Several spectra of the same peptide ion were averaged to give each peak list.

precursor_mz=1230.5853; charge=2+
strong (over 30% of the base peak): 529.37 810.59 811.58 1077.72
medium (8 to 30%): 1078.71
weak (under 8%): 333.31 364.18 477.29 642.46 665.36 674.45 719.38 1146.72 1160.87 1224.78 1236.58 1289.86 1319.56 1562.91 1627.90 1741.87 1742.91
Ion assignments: 333.31 [y3 +SAR], 529.37 [y5 +PV], 642.46 [y6 +L], 810.59 [y8 +PA], 1077.72 [y11 +PGI], 1224.78 [y12 +M(ox)], 1741.87 [y17], 477.29 [b4], 719.38 [b6 +EL], 1236.58 [b11], 811.58 [y8 13C], 1078.71 [y11 13C], 1742.91 [y17 13C]
Candidates:
* LSM(ox)EELDGSEEM(ox)PGIPALPVSAR, probability 90%
Mods: oxidation on M3 and oxidation on M12; Matched intensity: 91%; Order not fixed by the main ion series: L1-E4, E5-L6, D7-E11, P13-I15, P16-A17, P19-V20, S21-R23

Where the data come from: Origin (species): Zea mays. Precursor fragmentation: HCD. MS2 resolution: low (0.5 m/z tolerance).